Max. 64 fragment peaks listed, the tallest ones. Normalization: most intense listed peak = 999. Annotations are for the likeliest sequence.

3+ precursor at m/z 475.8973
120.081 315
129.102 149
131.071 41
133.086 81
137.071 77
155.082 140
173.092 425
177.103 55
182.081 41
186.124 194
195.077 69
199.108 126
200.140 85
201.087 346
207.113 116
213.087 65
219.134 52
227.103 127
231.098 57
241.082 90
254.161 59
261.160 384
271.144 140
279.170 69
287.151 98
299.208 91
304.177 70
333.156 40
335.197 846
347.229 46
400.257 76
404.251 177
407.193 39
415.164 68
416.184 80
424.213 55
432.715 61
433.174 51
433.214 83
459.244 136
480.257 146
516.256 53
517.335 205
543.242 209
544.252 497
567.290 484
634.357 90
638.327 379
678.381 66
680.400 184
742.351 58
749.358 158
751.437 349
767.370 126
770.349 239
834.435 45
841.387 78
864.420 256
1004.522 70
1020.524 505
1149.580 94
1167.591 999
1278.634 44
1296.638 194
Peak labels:
ion	m/z
y1 +Y	182.081
y4 +ARA	480.257
y5 +S	567.290
y6 +A	638.327
y7 +E	767.370
y8 +P	864.420
y8++	432.715
y9 +R	1020.524
y10 +F	1167.591
y11 +E	1296.638
y7-H2O	749.358
y10-H2O	1149.580
y11-H2O	1278.634
b2-H2O	241.082
b4-H2O	544.252
b6-H2O	770.349
b7-H2O	841.387
a2	231.098
int. PE-CO	199.108
int. PE	227.103
int. RP	254.161
int. FR	304.177
imm(F)	120.081
Candidate sequences:
1. EEFRPEASARAY (very high)
Modified residues: none
Chemical formula: C62H92N18O21
Monoisotopic mass: 1424.6684 Da
Error: +1.1 ppm
Share of listed intensity explained: 47%
Bond coverage: 9 of 11
Species: Homo sapiens
Observed mass: 1424.670 Da
Residues whose order the peaks leave open: A9-A11
Apparently also in the isolation window: AEAYLGKTV (2+, m/z 476.26): b2 201.087, y2 219.134, y3 347.229, y4 404.251, y5 517.335, y6 680.400, y7 751.437, b8 834.435

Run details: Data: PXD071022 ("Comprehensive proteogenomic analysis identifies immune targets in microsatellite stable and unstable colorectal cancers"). The sample is from Homo sapiens. Sample details: material: primary tumor tissue (colon); clinical group: colorectal signet ring cell carcinoma; extract: HLA class I peptides (W6/32 immunoprecipitation). The peptides under study were measured in the absence of a protease digestion step. The data come from Orbitrap Ascend.